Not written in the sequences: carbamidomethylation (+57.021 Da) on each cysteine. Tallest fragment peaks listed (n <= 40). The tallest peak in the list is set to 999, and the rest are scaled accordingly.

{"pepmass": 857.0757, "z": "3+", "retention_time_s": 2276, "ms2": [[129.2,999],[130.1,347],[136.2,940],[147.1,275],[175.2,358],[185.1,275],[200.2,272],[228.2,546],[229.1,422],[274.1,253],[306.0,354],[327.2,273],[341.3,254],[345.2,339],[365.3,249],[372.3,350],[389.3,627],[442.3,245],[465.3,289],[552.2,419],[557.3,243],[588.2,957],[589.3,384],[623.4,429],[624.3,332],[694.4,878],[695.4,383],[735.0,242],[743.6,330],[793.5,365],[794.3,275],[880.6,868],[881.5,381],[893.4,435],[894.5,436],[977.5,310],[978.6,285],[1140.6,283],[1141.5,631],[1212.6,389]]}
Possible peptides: {"INNNTIDGGGSTSSSNGISVAAYGNAK": "probable"}
Calculated mass: 2568.2052 Da | Matched intensity: 47% | Bond coverage: 9 of 26 | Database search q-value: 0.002
Identified fragments:
  129.2 y1-H2O
  136.2 Imm-Y
  147.1 y1
  200.2 a2 or y2-H2O
  228.2 b2
  372.3 y4-NH3
  389.3 y4
  552.2 y5
  557.3 b5
  623.4 y6
  694.4 y7
  695.4 y7 13C
  793.5 y8
  880.6 y9
  881.5 y9 13C

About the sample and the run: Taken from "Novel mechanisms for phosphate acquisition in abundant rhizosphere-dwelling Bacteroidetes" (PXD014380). Biological source: Flavobacterium sp. 316. Sample details: strain: DSM2064 (UW101); treatment: phosphate replete; dose: 1.4 mM KH2PO4; medium: Minimal A medium with glucose. enzyme=trypsin. Instrument = Orbitrap Fusion ETD. Fragment tolerance: 0.5 m/z.